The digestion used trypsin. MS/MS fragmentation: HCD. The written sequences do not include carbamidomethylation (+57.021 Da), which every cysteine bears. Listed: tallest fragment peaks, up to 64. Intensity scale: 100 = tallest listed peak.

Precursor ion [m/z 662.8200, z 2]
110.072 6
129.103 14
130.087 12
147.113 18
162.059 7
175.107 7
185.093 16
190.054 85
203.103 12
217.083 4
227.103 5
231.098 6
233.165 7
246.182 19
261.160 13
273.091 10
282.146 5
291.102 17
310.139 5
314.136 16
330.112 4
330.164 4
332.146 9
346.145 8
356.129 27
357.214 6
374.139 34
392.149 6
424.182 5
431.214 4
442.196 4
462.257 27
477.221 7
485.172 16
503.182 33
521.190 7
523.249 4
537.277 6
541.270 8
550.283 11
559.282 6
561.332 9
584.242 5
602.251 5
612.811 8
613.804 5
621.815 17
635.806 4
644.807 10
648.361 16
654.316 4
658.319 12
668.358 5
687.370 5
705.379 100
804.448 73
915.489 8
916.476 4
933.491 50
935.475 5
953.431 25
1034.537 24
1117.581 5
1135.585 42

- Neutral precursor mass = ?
  Mass (neutral) 1323.625 Da, computed as (m/z − 1.00728) × 2.

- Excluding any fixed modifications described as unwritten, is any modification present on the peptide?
  Yes, list acetylation on the N-terminus and oxidation on M1.

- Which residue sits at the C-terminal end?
  That is lysine (K).

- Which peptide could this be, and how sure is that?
  [Acetyl]-M[Oxidation]TTEVGSVSEVK
Match probability: 0.99
Next best: none

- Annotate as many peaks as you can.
  705.38 [y7], 190.05 [b1], 804.45 [y8], 933.49 [y9], 1135.59 [y11], 374.14 [b3-H2O], 503.18 [b4-H2O], 462.26 [y4], 1034.54 [y10], 246.18 [y2], 147.11 [y1], 291.10 [b2], 314.14 [TTE-H2O internal], 185.09 [TT-H2O internal], 648.36 [y6], 129.10 [y1-H2O], 203.10 [TT internal], 130.09 [y1-NH3], 273.09 [b2-H2O], 332.15 [TTE internal], 521.19 [b4], 175.11 [TT-CO internal], 162.06 [a1], 357.21 [y3-H2O], 231.10 [TE internal], 392.15 [b3], 227.10 [b2-CH4SO], 602.25 [b5-H2O], 1117.58 [y11-H2O], 687.37 [y7-H2O], 330.16 [TEV internal], 217.08 [SE internal], 431.21 [TTEV internal]

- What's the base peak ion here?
  What appears at m/z 705.379 is y7, namely the last 7 residues (GSVSEVK), charge 1+.

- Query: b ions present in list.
  b1, b2, b3 and b4.

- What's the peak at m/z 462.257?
  m/z 462.257 is y4: the last 4 residues (SEVK), charge 1+.

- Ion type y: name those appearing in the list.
  y1, y2, y4, y6, y7, y8, y9, y10 and y11.